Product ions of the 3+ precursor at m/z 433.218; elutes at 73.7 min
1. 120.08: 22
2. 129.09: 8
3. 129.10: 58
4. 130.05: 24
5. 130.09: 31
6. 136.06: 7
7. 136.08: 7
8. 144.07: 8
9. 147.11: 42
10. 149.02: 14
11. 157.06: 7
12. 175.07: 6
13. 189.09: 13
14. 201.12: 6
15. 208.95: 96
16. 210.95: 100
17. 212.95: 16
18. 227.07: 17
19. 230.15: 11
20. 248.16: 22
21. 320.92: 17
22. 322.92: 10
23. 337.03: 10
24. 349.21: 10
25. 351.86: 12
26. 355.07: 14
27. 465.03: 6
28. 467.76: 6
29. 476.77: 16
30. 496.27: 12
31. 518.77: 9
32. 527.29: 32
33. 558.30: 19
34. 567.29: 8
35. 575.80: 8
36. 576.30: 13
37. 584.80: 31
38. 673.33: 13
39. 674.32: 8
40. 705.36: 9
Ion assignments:
120.08 immonium F
129.10 y1-H2O
130.05 b1
130.09 y1-NH3
147.11 y1
227.07 b2-H2O
230.15 y2-H2O
248.16 y2
349.21 y3
351.86 y9^3+
467.76 y8-H2O^2+
476.77 y8^2+
496.27 y4
518.77 y9-NH3^2+
527.29 y9^2+
575.80 y10-H2O^2+
584.80 y10^2+
Candidates:
* (ac)-SDTGRKDFTTK	0.99
Mods: acetylation on the N-terminus; Calculated mass: 1296.6310 Da; Precursor neutral mass: 1296.632 Da; Order taken from the database: G4-D7

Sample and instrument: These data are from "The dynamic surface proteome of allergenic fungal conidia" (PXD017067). Recorded for this sample: strain: CEA10; material: resting conidia. Proteolytic enzyme: trypsin. Instrument for these spectra: Q Exactive.